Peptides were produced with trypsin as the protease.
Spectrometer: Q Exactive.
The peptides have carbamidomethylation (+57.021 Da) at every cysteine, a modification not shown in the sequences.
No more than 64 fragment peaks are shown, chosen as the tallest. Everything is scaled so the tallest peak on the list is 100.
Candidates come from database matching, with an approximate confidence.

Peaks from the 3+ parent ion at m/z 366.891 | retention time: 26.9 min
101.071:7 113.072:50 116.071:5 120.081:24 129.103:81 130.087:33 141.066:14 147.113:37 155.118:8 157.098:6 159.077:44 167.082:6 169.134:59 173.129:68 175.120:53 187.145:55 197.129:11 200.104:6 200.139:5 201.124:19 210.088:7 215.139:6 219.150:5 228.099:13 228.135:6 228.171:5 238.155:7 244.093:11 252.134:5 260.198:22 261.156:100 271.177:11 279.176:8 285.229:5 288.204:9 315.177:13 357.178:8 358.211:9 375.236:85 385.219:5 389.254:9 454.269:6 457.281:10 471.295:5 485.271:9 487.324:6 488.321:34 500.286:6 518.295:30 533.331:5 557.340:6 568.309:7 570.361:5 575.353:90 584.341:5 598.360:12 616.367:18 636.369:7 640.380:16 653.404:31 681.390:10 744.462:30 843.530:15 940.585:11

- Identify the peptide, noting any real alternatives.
  ASPVKENILK
Certainty: 99%

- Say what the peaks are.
  y1+ = 147.113, y2+ = 260.198, y3++ = 187.145, y4+ = 487.324, y5+ = 616.367, y6+ = 744.462, y7+ = 843.530, y8+ = 940.585, b2+ = 159.077, y1-H2O+ = 129.103, y1-NH3+ = 130.087, y5-H2O+ = 598.360, b2-H2O+ = 141.066, a3+ = 228.135, internal-ENI = 357.178, internal-PVKE = 454.269, internal-KENI = 485.271, internal-PVKEN = 568.309, internal-PVKENI = 681.390

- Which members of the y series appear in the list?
  y1, y2, y3, y4, y5, y6, y7 and y8.

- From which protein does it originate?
  M18 family aminopeptidase (HMPREF9195_00291, A0AA87NTB6, Treponema medium), residues 227 to 236.

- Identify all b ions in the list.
  b2.